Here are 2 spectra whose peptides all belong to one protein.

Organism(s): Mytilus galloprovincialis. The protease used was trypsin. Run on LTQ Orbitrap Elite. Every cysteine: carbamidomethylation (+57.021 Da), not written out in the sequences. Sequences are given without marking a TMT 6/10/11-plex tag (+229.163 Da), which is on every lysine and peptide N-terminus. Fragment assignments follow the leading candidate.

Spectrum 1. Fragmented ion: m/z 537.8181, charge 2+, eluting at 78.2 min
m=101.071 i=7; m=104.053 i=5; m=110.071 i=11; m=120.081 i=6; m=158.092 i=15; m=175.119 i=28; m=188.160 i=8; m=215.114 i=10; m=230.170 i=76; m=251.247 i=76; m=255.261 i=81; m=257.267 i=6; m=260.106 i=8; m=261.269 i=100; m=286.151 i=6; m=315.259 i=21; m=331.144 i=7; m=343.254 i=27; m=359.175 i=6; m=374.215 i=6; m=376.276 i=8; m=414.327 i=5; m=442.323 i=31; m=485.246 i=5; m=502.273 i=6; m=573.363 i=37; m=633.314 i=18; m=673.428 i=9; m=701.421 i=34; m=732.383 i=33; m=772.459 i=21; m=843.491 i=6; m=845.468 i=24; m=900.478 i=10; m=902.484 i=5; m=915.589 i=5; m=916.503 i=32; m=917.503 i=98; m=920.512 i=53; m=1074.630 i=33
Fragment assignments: y1+ +R at 175.119, y4+ +AAG at 374.215, y5+ +Q at 502.273, y6+ +M at 633.314, y7+ +V at 732.383, b1+ +L at 343.254, b2+ +V at 442.323, b3+ +M at 573.363, b4+ +Q at 701.421, b5+ +A at 772.459, b6+ +A at 843.491, y1-NH3+ at 158.092, y2-NH3+ at 215.114, y3-NH3+ at 286.151, y5-NH3+ at 485.246, a1+ at 315.259, a2+ at 414.327, a4+ at 673.428, prec+ at 1074.630, int. MQA at 331.144, int. VMQ at 359.175, imm(Q) at 101.071, imm(M) at 104.053, intact tag at 230.170
Likeliest peptide: LVMQAAGR, probability 0.99

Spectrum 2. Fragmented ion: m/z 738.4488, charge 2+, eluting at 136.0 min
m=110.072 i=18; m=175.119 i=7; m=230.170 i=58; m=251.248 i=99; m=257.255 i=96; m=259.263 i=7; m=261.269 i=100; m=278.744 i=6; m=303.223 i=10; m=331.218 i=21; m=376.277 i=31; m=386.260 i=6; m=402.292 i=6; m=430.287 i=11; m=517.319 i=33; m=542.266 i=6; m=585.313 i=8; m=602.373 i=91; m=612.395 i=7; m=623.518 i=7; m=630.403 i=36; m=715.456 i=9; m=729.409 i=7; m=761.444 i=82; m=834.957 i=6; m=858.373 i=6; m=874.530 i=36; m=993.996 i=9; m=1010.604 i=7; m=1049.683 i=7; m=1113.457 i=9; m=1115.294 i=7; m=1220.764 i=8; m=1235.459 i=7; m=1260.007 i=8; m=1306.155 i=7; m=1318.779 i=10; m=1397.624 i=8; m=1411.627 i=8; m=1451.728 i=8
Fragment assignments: y1+ +K at 376.277, y3+ +PE at 602.373, y4+ +I at 715.456, b1+ +T at 331.218, b2+ +V at 430.287, b3+ +S at 517.319, b4+ +I at 630.403, b5+ +M at 761.444, b6+ +I at 874.530, b4-H2O+ at 612.395, a1+ at 303.223, a2+ at 402.292, intact tag at 230.170
Likeliest peptide: TVSIMIPEK, probability 0.99

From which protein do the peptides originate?
Omega-crystallin (MGAL_10B070892, A0A8B6GTS1).

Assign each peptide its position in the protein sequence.
LVMQAAGR (247-254), TVSIMIPEK (485-493).

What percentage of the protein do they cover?
Coverage 3% (17/495 residues).